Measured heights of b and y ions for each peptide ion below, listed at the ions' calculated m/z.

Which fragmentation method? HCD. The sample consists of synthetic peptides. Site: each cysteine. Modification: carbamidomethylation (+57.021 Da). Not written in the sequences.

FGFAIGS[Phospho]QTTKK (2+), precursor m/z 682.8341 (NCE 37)
m/z 147.1128 intensidad 4800 = y1
m/z 205.0972 intensidad 7700 = b2
m/z 275.2078 intensidad 1700 = y2
m/z 352.1656 intensidad 10000 = b3
m/z 376.2554 intensidad 1801 = y3
m/z 423.2027 intensidad 3701 = b4
m/z 477.3031 intensidad 2000 = y4
m/z 507.2550 intensidad 1000 = y9(2+)
m/z 605.3617 intensidad 900 = y5
m/z 829.3815 intensidad 1300 = y7

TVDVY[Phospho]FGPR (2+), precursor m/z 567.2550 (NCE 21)
m/z 201.1234 intensidad 4600 = b2
m/z 272.1717 intensidad 400 = y2
m/z 316.1503 intensidad 1500 = b3
m/z 329.1932 intensidad 400 = y3
m/z 415.2187 intensidad 600 = b4
m/z 467.1969 intensidad 1600 = y7(2+)
m/z 476.2616 intensidad 1000 = y4
m/z 516.7311 intensidad 400 = y8(2+)
m/z 658.2484 intensidad 400 = b5
m/z 719.2913 intensidad 2300 = y5
m/z 805.3168 intensidad 100 = b6
m/z 818.3597 intensidad 1200 = y6
m/z 862.3383 intensidad 100 = b7
m/z 933.3866 intensidad 10000 = y7

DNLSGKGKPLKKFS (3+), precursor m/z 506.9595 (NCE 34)
m/z 106.0499 intensidad 600 = y1
m/z 230.0771 intensidad 10000 = b2
m/z 253.1183 intensidad 1600 = y2
m/z 343.1612 intensidad 1000 = b3
m/z 360.2262 intensidad 4299 = y6(2+)
m/z 381.2133 intensidad 2000 = y3
m/z 424.2737 intensidad 100 = y7(2+)
m/z 430.1932 intensidad 300 = b4
m/z 452.7844 intensidad 500 = y8(2+)
m/z 509.3082 intensidad 1400 = y4
m/z 516.8318 intensidad 500 = y9(2+)
m/z 545.3426 intensidad 2700 = y10(2+)
m/z 569.8326 intensidad 100 = b11(2+)
m/z 588.8586 intensidad 8599 = y11(2+)
m/z 622.3923 intensidad 600 = y5
m/z 633.8801 intensidad 300 = b12(2+)
m/z 645.4006 intensidad 3999 = y12(2+)
m/z 672.3311 intensidad 200 = b7
m/z 702.4221 intensidad 300 = y13(2+)
m/z 707.4142 intensidad 200 = b13(2+)
m/z 719.4450 intensidad 3101 = y6
m/z 800.4261 intensidad 400 = b8
m/z 847.5400 intensidad 200 = y7
m/z 904.5615 intensidad 700 = y8

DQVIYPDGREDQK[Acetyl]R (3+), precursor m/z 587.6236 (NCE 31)
m/z 175.1190 intensidad 300 = y1
m/z 244.0928 intensidad 4399 = b2
m/z 343.1612 intensidad 1400 = b3
m/z 456.2453 intensidad 200 = b4
m/z 465.7412 intensidad 3201 = y7(2+)
m/z 473.2831 intensidad 800 = y3
m/z 523.2547 intensidad 300 = y8(2+)
m/z 571.7811 intensidad 3401 = y9(2+)
m/z 588.3100 intensidad 100 = y4
m/z 644.7938 intensidad 500 = b11(2+)
m/z 653.3127 intensidad 6499 = y10(2+)
m/z 709.8548 intensidad 10000 = y11(2+)
m/z 717.3526 intensidad 100 = y5
m/z 759.3890 intensidad 7998 = y12(2+)
m/z 1045.5021 intensidad 200 = y8